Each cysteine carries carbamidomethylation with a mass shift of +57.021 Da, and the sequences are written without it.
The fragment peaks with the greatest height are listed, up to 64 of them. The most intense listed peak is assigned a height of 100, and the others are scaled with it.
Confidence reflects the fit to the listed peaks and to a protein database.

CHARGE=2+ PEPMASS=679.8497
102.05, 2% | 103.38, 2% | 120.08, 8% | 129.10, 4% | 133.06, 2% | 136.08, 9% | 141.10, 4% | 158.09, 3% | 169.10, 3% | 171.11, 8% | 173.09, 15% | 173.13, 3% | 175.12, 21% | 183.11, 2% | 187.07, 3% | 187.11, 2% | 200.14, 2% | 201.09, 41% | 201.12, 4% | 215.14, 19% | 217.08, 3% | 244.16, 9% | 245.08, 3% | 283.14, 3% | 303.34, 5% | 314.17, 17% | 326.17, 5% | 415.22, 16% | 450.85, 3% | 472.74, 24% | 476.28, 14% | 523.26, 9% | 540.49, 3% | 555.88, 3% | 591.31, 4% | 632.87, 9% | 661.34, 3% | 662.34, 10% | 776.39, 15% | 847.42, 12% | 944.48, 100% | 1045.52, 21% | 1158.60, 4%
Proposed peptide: AEITPANADTVTR
Estimated confidence: almost certain
PTMs: none | Calculated mass: 1357.6838 Da | Error: +0.8 ppm | Intensity explained: 82% | Backbone bonds with an ion: 9 of 12 | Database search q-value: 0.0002 | Precursor neutral mass: 1357.685 Da
Assignments:
m/z 102.05: imm E
m/z 141.10: internal-PA-28
m/z 158.09: y1-17
m/z 169.10: internal-PA
m/z 173.09: a2
m/z 173.13: internal-TV-28
m/z 175.12: y1
m/z 183.11: internal-TV-18
m/z 187.07: internal-AD
m/z 201.09: b2
m/z 201.12: internal-TV
m/z 215.14: internal-IT
m/z 217.08: internal-DT
m/z 283.14: internal-PAN
m/z 314.17: b3
m/z 415.22: b4
m/z 472.74: y9^2
m/z 476.28: y4
m/z 523.26: y10^2
m/z 591.31: y5
m/z 662.34: y6
m/z 776.39: y7
m/z 847.42: y8
m/z 944.48: y9
m/z 1045.52: y10
m/z 1158.60: y11

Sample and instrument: Protein digestion was performed with trypsin. These spectra were measured on Q Exactive HF.